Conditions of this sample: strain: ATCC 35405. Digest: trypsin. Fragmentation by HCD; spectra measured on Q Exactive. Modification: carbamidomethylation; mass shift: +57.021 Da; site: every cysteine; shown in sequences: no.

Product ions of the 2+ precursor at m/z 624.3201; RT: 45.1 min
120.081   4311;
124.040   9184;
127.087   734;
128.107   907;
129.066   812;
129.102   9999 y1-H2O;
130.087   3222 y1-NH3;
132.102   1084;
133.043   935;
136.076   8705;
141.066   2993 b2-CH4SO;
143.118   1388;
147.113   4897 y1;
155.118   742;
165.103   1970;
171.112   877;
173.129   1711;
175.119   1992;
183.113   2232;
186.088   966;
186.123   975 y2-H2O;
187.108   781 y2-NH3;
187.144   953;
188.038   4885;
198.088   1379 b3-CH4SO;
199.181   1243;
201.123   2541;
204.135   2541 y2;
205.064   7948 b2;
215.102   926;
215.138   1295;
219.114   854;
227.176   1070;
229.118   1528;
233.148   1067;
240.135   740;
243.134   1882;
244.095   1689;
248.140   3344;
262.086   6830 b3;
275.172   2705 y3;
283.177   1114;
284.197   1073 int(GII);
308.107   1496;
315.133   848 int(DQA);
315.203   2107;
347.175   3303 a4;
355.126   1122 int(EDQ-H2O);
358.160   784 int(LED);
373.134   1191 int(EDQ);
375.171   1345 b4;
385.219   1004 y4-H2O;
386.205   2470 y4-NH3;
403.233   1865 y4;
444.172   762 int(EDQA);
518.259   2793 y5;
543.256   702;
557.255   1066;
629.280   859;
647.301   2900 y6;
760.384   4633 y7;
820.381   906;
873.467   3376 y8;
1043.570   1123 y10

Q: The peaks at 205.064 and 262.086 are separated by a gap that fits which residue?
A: The observed gap, 57.022, agrees with the residue mass of glycine (G), 57.021.

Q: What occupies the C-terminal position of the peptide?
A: K (lysine).

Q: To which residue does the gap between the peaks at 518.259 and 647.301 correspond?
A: It works out to 129.042, which fits glutamate (E) (residue mass 129.043).

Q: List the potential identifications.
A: GM[Oxidation]GIILEDQAGK
Match confidence: almost certain
Other contenders: none in contention

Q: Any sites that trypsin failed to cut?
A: Missed sites: 0.